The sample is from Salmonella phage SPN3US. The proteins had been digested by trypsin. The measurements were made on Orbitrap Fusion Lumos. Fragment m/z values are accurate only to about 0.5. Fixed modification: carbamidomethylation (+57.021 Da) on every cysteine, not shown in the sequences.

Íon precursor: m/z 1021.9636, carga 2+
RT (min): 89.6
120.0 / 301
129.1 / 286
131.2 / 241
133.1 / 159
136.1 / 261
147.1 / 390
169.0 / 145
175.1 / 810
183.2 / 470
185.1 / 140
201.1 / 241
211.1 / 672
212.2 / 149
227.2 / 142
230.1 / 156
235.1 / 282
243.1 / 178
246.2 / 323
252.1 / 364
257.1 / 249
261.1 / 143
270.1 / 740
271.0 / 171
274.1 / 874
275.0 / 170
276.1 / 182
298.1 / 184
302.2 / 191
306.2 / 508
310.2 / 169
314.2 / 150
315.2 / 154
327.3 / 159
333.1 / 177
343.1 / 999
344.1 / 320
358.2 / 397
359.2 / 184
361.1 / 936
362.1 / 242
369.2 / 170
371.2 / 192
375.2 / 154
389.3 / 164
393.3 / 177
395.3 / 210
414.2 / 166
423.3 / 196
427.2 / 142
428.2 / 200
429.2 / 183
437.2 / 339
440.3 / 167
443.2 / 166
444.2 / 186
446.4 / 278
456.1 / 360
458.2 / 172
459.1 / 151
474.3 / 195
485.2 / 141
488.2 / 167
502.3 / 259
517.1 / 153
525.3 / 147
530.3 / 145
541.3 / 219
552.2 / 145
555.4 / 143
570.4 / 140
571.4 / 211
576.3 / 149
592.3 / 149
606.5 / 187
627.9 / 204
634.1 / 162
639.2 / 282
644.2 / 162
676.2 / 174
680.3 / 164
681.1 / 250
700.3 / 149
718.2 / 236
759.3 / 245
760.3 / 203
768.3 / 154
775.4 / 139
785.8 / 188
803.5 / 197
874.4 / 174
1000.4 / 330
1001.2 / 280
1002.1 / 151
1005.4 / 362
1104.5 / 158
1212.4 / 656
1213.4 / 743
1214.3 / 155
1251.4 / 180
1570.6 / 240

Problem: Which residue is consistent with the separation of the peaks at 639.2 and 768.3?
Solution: The separation is 129.1, consistent with glutamate (E) at residue mass 129.0.

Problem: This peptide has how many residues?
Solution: Peptide length = 17 residues.

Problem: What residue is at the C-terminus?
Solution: Arginine, i.e. R.

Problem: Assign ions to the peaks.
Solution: 175.1 = y1 +R, 437.2 = y3 +FD, 552.2 = y4 +D, 639.2 = y5 +S, 768.3 = y6 +E, 1000.4 = y8 +MT, 1212.4 = y10 +PD, 680.3 = y11++ +F, 274.1 = b2 +IC, 361.1 = b3 +S, 474.3 = b4 +L, 571.4 = b5 +P, 343.1 = b3-H2O, 456.1 = b4-H2O, 246.2 = a2, 333.1 = a3, 803.5 = a7, 120.0 = Imm-F, 362.1 = b3 isotope

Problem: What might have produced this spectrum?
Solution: ICSLPLFPDMTESDFDR (0.99)

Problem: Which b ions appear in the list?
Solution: b2, b3, b4 and b5.

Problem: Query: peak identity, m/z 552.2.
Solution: The ion observed at m/z 552.2 is y4. It represents the last 4 residues (DFDR), charge 1+.

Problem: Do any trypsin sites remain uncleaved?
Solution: It has none.

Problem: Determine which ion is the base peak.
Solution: The peak at m/z 343.1 is the ion b3-H2O, which here means the first 3 residues (ICS), charge 1+ after loss of water.